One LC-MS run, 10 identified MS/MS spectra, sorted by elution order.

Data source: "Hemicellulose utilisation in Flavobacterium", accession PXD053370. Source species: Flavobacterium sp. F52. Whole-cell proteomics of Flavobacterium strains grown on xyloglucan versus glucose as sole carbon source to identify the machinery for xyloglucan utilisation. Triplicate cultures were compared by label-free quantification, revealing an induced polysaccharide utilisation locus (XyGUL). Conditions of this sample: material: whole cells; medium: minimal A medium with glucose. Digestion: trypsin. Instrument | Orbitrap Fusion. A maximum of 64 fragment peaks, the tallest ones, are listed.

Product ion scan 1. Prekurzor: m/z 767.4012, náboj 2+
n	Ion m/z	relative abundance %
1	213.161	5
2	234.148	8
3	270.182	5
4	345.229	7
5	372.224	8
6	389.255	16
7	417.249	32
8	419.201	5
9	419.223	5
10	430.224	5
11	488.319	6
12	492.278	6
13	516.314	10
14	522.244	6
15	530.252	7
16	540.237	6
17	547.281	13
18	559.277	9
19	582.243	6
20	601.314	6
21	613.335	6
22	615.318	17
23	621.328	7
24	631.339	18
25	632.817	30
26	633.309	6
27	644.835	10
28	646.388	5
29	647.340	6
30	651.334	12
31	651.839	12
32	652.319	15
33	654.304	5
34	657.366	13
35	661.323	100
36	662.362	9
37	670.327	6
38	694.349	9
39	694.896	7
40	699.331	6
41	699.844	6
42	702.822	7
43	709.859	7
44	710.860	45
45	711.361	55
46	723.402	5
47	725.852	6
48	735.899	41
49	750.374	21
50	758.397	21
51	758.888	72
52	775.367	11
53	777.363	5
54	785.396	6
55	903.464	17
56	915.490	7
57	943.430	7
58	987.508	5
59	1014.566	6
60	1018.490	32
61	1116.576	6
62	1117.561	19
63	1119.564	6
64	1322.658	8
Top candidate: IVGFVDKNNQNASK (firm)
Modifications: none; Explained intensity: 66%; Bond coverage: 13 of 13; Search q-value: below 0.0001
Labelled peaks:
y6: 661.32
prec-17^2+: 758.89
y13^2+ 13C: 711.36
y13^2+: 710.86
b4: 417.25
y9: 1018.49
y11^2+: 632.82
prec-18^2+: 758.40
y10: 1117.56
b6: 631.34
b11^2+: 615.32
y8: 903.46
a4: 389.26
y12-18^2+: 652.32
y5: 547.28
y7: 775.37
b5: 516.31
b13^2+: 694.35
y10^2+: 559.28
y2: 234.15
y5-17: 530.25
a5: 488.32
b6-18: 613.34
b3: 270.18
y4: 419.22
b9: 987.51
b2: 213.16

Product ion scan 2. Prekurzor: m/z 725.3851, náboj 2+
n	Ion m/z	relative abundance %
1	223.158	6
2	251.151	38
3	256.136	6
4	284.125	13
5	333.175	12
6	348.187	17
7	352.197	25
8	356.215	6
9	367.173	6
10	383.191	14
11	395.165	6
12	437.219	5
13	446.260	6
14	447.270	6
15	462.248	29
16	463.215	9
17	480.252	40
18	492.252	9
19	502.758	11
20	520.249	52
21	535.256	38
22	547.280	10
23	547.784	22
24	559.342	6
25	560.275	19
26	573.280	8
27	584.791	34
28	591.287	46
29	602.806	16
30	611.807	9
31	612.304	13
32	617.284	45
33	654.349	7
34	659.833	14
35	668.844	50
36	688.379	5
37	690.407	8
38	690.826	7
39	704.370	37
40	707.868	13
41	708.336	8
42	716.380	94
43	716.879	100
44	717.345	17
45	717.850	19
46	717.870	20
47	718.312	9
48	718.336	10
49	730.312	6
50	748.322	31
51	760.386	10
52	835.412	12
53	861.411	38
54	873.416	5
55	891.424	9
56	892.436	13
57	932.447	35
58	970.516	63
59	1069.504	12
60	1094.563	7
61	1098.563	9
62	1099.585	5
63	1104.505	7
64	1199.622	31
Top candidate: LHTQPGEQLIADK (firm)
Modifications: none; Explained intensity: 46%; Bond coverage: 7 of 12; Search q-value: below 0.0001
Labelled peaks:
prec-17^2+: 716.88
prec-18^2+: 716.38
y9: 970.52
y12^2+: 668.84
b4: 480.25
b2: 251.15
y11: 1199.62
b4-18: 462.25
b3: 352.20
b5-17: 560.28
y12-18^2+: 659.83
internal PGE: 284.13
y3: 333.18
b9^2+: 502.76
y10: 1098.56
b8: 891.42
y5: 559.34
y4: 446.26
internal HTQ: 367.17
a2: 223.16
b8-18: 873.42
b8-18^2+: 437.22
b10-18: 1099.59

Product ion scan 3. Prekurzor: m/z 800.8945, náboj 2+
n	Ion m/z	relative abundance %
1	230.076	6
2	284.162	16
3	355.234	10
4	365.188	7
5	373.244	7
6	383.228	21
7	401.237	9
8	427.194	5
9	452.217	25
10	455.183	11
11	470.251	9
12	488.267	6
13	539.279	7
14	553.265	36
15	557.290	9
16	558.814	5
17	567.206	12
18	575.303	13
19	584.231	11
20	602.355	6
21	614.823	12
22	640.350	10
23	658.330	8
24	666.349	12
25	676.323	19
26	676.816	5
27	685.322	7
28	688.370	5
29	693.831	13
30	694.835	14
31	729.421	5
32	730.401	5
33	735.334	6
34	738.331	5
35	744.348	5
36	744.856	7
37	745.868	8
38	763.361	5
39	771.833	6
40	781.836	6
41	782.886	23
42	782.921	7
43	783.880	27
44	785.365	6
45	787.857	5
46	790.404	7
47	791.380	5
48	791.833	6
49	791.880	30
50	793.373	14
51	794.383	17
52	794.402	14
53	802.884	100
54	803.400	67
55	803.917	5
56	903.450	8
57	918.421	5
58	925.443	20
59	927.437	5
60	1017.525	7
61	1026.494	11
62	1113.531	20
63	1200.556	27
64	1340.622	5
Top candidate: ITSVSSTMQITSAM[+15.9949]K (firm)
Modifications: oxidation on M14; Explained intensity: 39%; Bond coverage: 11 of 14; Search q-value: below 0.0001
Labelled peaks:
y5: 553.27
prec-18^2+: 791.88
y11: 1200.56
y4: 452.22
b4-18: 383.23
y10: 1113.53
y8: 925.44
b3-18: 284.16
y7: 794.40
y13^2+: 693.83
b6: 575.30
y6: 666.35
y9: 1026.49
b4: 401.24
b6-18: 557.29
b7-18: 658.33
a4: 373.24
y13-17^2+: 685.32
y14^2+ 13C: 744.86
y3: 365.19
b5: 488.27
y14^2+: 744.35
b9-17: 918.42

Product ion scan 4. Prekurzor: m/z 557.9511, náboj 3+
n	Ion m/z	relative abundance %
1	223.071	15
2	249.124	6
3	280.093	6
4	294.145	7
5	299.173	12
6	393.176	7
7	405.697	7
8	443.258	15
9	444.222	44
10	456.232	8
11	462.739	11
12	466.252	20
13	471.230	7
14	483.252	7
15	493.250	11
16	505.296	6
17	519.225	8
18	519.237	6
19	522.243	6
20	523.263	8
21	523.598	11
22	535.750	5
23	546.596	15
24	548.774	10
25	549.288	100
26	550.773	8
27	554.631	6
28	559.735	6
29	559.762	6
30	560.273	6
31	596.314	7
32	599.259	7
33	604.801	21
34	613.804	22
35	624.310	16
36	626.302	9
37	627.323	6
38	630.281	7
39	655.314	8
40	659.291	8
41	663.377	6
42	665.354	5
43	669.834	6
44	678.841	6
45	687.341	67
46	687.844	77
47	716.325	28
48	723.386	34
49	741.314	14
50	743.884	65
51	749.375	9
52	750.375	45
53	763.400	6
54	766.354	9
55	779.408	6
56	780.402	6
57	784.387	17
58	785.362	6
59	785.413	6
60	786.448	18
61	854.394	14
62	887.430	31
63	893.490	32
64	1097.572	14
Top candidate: NALFEPIHGSYPQAK (firm)
Modifications: none; Explained intensity: 52%; Bond coverage: 8 of 14; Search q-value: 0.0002
Labelled peaks:
y10^2+: 549.29
y12^2+ 13C: 687.84
y12^2+: 687.34
y13^2+: 743.88
y7: 750.38
y8^2+: 444.22
y8: 887.43
y11^2+: 613.80
y11-18^2+: 604.80
y4: 443.26
y10: 1097.57
b3: 299.17
b6-17: 655.31
y14^2+: 779.41
b7: 785.41
y12-17^2+: 678.84

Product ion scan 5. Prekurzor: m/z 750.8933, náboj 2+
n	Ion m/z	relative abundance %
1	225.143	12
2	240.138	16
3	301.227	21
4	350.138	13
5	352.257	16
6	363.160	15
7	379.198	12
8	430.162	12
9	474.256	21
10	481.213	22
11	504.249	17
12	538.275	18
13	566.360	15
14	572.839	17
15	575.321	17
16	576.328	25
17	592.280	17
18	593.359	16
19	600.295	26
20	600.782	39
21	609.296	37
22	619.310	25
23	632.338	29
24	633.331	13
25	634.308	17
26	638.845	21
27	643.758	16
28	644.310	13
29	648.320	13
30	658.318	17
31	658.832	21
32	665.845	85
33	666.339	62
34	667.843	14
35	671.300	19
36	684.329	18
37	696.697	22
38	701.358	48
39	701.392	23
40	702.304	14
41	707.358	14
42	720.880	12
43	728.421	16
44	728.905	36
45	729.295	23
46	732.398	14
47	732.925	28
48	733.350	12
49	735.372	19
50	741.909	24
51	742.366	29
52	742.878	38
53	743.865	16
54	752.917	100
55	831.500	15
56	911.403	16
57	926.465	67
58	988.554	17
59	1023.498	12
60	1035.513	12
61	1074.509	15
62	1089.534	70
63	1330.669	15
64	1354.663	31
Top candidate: VALQYFFNKNEK (firm)
Modifications: none; Explained intensity: 30%; Bond coverage: 7 of 11; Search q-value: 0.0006
Labelled peaks:
y10^2+: 665.85
y8: 1089.53
y7: 926.47
y11^2+: 701.36
y9-17^2+: 600.78
y9^2+: 609.30
b11: 1354.66
y5: 632.34
y9-18^2+: 600.30
b5: 575.32
y10: 1330.67

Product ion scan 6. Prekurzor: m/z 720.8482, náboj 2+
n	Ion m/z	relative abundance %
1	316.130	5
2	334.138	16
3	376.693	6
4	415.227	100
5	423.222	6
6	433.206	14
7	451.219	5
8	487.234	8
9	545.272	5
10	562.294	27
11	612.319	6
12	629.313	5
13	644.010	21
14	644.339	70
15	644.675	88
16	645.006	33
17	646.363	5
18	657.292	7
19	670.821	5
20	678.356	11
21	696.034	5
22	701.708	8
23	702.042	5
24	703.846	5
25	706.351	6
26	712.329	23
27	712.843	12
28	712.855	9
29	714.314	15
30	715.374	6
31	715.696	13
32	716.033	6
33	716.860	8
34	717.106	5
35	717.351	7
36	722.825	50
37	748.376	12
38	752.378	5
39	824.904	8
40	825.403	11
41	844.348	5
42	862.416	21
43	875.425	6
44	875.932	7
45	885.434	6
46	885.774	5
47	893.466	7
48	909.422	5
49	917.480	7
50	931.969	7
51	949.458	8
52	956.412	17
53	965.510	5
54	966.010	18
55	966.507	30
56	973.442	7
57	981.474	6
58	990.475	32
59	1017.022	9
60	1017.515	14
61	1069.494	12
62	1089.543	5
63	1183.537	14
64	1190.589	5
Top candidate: YSTVQNWFPGNK (firm)
Modifications: none; Explained intensity: 30%; Bond coverage: 7 of 11; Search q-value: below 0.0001; Protein: Cysteine desulfurase activator complex subunit SufB (sufB, A0A1G5BKD4)
Labelled peaks:
y4: 415.23
y8: 990.48
y5: 562.29
prec-17^2+: 712.33
y7: 862.42
b3-18: 334.14
b4-18: 433.21
y6: 748.38
y8-17: 973.44
a4: 423.22
y9: 1089.54
b4: 451.22
y9^2+: 545.27
y10: 1190.59

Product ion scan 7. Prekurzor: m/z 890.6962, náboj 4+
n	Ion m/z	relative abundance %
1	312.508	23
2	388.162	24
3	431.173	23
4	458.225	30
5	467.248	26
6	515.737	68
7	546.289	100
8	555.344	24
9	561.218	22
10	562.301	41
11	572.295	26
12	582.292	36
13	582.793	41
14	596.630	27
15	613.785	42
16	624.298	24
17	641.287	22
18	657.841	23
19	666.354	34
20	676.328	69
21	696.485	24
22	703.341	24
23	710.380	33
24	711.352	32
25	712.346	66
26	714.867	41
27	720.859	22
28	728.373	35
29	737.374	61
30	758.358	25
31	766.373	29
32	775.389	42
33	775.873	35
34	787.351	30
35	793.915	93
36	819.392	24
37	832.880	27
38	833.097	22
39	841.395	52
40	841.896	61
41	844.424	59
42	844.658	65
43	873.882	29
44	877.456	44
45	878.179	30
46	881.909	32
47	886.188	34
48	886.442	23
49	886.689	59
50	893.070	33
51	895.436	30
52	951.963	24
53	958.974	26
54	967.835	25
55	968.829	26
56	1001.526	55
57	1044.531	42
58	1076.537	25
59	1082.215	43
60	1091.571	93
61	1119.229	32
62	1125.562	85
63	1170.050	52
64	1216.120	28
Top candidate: SVEDEVTNRVPASFLQEHNNAVFVLDKEASSK (good)
Modifications: none; Explained intensity: 19%; Bond coverage: 9 of 31; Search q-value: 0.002
Labelled peaks:
b9^2+: 515.74
prec-17^4+ 13C: 886.69
y8: 877.46
y29^3+: 1082.22
y10^2+: 562.30
prec-18^4+: 886.19
b14^2+: 766.37
y22^2+: 1216.12
y16^3+: 596.63
y26^3+: 967.84
b4: 431.17
prec-17^4+: 886.44
b6-18: 641.29

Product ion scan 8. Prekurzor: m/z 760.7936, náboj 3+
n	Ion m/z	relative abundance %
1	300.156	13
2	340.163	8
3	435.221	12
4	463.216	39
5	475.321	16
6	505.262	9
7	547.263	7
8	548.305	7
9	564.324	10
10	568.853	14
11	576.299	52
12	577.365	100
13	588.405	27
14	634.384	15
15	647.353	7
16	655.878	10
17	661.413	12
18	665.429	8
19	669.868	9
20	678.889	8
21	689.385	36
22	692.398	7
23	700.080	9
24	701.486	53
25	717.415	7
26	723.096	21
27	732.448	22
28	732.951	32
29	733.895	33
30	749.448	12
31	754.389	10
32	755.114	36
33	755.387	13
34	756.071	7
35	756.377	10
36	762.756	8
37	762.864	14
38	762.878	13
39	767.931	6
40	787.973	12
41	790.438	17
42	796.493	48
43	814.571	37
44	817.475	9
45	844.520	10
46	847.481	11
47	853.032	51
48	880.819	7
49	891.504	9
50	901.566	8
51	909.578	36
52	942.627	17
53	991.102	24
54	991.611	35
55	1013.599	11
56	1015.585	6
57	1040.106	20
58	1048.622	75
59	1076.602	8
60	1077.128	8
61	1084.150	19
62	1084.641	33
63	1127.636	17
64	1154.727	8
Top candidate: IADYLIKPVNPNQILLSLKK (firm)
Modifications: none; Explained intensity: 78%; Bond coverage: 14 of 19; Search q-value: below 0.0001
Labelled peaks:
y10^2+: 577.37
y18^2+: 1048.62
y6: 701.49
b5: 576.30
y15^2+: 853.03
y14^2+: 796.49
b4: 463.22
y7: 814.57
prec-17^3+: 755.11
b6: 689.39
y16^2+: 909.58
y17^2+ 13C: 991.61
b13^2+: 733.90
y13^2+ 13C: 732.95
y5: 588.41
y17^2+: 991.10
y13^2+: 732.45
y19^3+: 723.10
y18-17^2+: 1040.11
y19^2+: 1084.15
b14^2+: 790.44
b10: 1127.64
y8: 942.63
y4: 475.32
y11^2+: 634.38
y10-17^2+: 568.85
b3: 300.16
y14-17^2+: 787.97
a4: 435.22
b9: 1013.60
y15-17^2+: 844.52
b10^2+: 564.32
b12^2+: 669.87
internal DYLI: 505.26
b7: 817.48
a5: 548.31

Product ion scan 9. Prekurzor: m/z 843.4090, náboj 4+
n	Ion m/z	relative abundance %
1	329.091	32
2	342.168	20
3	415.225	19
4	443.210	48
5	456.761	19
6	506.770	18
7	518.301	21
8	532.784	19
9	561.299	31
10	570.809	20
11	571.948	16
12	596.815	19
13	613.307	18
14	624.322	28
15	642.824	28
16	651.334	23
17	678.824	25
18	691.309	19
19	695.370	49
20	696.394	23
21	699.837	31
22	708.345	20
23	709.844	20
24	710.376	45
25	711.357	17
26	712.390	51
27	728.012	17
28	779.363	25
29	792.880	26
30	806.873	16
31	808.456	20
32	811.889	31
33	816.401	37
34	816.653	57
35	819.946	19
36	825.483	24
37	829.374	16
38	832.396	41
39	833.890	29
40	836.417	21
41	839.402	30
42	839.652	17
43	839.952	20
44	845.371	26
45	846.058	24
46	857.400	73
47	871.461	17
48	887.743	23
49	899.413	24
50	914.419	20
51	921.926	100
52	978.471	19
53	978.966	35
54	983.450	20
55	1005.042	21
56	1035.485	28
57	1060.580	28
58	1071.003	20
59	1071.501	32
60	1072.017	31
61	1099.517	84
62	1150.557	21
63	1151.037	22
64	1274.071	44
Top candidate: QDKVQIISC[+57.0215]TGANLEEDIMNLVAHSHYER (firm)
Modifications: carbamidomethylation on C9; Explained intensity: 43%; Bond coverage: 14 of 28; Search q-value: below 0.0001
Labelled peaks:
y15^2+: 921.93
y19^2+: 1099.52
y14^2+: 857.40
b6: 712.39
b6-17: 695.37
y16^2+ 13C: 978.97
y18^2+ 13C: 1071.50
b13-17^2+: 699.84
b12-17^2+: 642.82
y17^2+: 1035.49
y13^2+: 792.88
y11^2+: 678.82
b7: 825.48
y7: 899.41
b12^2+: 651.33
y18^2+: 1071.00
b7-17: 808.46
b13^2+: 708.35
y5: 691.31
y16^2+: 978.47
b8^2+: 456.76
y10^2+: 613.31
y14^3+: 571.95

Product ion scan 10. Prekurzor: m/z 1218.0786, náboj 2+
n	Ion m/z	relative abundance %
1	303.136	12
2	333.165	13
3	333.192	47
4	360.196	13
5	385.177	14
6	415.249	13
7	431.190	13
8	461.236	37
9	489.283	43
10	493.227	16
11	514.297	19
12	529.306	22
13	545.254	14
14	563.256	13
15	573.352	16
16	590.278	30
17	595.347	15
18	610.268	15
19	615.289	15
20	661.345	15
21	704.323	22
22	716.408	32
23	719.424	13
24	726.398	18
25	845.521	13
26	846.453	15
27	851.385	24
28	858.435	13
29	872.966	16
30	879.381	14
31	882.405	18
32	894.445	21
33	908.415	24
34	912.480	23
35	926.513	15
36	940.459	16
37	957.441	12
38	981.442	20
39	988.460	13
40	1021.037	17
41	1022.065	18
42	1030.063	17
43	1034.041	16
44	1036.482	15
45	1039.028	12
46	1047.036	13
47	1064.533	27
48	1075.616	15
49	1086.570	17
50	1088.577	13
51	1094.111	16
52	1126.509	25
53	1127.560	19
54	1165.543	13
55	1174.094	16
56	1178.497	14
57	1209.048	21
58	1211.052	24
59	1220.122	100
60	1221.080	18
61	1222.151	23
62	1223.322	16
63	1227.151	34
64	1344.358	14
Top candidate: AFLEEGGFGAFTDTFENLGVWK (good)
Modifications: none; Explained intensity: 22%; Bond coverage: 9 of 21; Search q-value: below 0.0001; Protein: L-arabinose isomerase (araA, A0ABY0LB61)
Labelled peaks:
y2: 333.19
y4: 489.28
b4: 461.24
y6: 716.41
b5: 590.28
b11: 1126.51
b8: 851.39
b9: 908.42
b7: 704.32